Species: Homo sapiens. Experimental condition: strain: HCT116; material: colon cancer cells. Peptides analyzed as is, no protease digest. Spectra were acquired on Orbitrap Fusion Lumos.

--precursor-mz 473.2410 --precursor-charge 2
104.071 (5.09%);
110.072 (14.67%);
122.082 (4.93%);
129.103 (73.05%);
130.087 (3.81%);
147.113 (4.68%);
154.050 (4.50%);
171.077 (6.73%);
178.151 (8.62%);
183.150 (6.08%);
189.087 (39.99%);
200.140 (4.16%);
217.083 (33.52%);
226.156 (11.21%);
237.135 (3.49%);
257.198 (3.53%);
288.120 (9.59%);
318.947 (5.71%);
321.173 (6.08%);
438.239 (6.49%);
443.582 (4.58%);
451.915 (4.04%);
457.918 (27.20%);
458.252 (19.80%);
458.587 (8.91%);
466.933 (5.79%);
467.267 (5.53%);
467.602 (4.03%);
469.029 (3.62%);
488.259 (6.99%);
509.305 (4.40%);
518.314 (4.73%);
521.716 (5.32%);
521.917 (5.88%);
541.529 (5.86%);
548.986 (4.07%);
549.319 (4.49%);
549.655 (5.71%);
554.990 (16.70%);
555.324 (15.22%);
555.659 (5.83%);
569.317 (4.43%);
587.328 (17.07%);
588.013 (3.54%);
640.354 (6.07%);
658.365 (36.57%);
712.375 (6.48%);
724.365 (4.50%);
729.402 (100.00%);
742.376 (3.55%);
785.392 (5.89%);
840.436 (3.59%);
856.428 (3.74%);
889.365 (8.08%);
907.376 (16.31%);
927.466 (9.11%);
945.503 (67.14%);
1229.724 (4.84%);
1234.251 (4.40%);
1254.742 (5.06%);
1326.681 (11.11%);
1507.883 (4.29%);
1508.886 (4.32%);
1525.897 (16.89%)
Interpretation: SEAAVRGNAA (confident)
Modifications: none
Molecular formula: C37H64N14O15
Calculated mass: 944.4676 Da
Precursor error: -0.1 ppm
Bond coverage: 6 of 9
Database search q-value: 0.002
Protein: ER membrane protein complex subunit 6 (EMC6, Q9BV81)
Location: 15-24
Taxon: Homo sapiens
Precursor neutral mass: 944.467 Da
Residues whose order the peaks leave open: S1-E2, R6-N8
Explained peaks: 189.087 a(2), 217.083 b(2), 288.120 b(3), 321.173 y(7)-NH3++, 488.259 y(5), 587.328 y(6), 658.365 y(7), 712.375 y(8)-NH3, 729.402 y(8), 785.392 b(8), 840.436 y(9)-H2O, 856.428 b(9)